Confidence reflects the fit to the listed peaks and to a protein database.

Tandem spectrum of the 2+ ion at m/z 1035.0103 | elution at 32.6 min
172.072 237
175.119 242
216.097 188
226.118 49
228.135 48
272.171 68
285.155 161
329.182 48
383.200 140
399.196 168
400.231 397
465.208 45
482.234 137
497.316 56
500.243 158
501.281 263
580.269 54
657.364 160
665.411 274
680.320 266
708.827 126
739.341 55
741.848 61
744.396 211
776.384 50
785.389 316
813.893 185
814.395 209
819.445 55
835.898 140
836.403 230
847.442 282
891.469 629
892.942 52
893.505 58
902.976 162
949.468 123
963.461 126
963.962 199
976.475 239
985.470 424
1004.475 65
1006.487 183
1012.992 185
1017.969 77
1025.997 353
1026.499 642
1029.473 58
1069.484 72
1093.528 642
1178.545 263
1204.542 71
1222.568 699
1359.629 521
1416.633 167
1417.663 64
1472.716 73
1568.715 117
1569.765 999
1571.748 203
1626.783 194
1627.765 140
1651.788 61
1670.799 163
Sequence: [+57.0215]-GGLNTPLHESDFSGVTPQR
Conf.: 0.65
Interpreted peaks:
  1569.765 y14
  1222.568 y11
  1093.528 y10
  1026.499 precursor-NH3++
  891.469 y8
  1359.629 y12
  400.231 y3
  1025.997 precursor-H2O++
  785.389 y14++
  847.442 b8
  680.320 y12++
  501.281 y4
  1178.545 b11
  175.119 y1
  976.475 b9
  172.072 b2
  836.403 y15++ 13C
  744.396 y7
  216.097 int(NT)
  1006.487 y9
  399.196 b4
  1670.799 y15
  285.155 b3
  657.364 y6
  500.243 b5
  383.200 y3-NH3
  835.898 y15++
  482.234 b5-H2O
  949.468 y17++
  1568.715 b15
  1472.716 y13
  1204.542 y11-H2O
  1651.788 b16-H2O
  819.445 a8
  580.269 b6-NH3
  892.942 y16++
  776.384 y14-H2O++
  226.118 int(PQ)
  228.135 int(LN)
  329.182 int(LNT)

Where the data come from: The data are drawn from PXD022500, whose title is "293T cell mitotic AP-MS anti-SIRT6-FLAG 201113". Sample source (organism): Homo sapiens. Experimental condition: strain: HEK293T; material: cells; treatment: paclitaxel (mitotic arrest); time: mitosis; medium: DMEM with 10% fetal bovine serum; extract: anti-FLAG immunoprecipitation, in-gel digest. Digestion of the proteins employed trypsin. Acquired on Q Exactive HF with HCD.